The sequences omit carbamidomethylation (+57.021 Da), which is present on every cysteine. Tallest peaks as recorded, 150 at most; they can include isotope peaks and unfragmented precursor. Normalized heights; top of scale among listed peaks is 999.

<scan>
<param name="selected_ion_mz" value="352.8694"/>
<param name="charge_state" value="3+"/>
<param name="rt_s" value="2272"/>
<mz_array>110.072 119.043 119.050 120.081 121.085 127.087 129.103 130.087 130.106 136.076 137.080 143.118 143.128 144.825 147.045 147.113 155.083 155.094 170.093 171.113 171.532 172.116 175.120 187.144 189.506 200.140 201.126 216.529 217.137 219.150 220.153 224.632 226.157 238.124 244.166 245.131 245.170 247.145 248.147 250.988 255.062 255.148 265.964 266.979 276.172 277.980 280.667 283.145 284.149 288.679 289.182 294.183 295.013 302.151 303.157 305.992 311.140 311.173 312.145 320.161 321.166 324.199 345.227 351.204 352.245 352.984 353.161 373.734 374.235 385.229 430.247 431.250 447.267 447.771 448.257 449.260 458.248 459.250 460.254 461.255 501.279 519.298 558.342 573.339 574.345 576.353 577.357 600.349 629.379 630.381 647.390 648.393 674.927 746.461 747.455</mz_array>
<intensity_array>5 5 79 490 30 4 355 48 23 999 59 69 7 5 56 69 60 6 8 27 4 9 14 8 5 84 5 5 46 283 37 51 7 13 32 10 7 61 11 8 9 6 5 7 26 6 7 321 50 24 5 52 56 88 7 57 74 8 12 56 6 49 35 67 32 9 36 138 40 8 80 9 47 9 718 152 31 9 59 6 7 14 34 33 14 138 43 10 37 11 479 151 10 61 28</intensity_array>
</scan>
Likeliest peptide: YFVAKPGFK, 0.99
Mods: none
Formula: C54H77N11O11
Theoretical neutral mass: 1055.5804 Da
Precursor mass error: +5.6 ppm
Taxon: Homo sapiens
Measured neutral mass: 1055.586 Da
Order not fixed by the main ion series: none
Peak identities:
120.081  immonium F
121.085  immonium F isotope
127.087  int PG-CO
129.103  y1-H2O
130.087  y1-NH3
130.106  y1-H2O isotope
136.076  immonium Y
137.080  immonium Y isotope
143.118  int VA-CO
147.113  y1
155.083  int PG
171.113  int VA
200.140  int AK
219.150  int FV-CO
220.153  int FV-CO isotope
224.632  y4^2
226.157  int KP
247.145  int FV
248.147  int FV isotope
276.172  y2-H2O
283.145  a2
284.149  a2 isotope
288.679  y5^2
289.182  y5^2 isotope
294.183  y2
302.151  int PGF
303.157  int PGF isotope
311.140  b2
312.145  b2 isotope
324.199  y6^2
351.204  y3
373.734  y7^2
374.235  y7^2 isotope
430.247  y4-H2O
431.250  y4-H2O isotope
447.267  y8^2
447.771  y8^2 isotope
448.257  y4
449.260  y4 isotope
576.353  y5
577.357  y5 isotope
647.390  y6
648.393  y6 isotope
746.461  y7

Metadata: Biological source: Homo sapiens. Precursor fragmentation: HCD.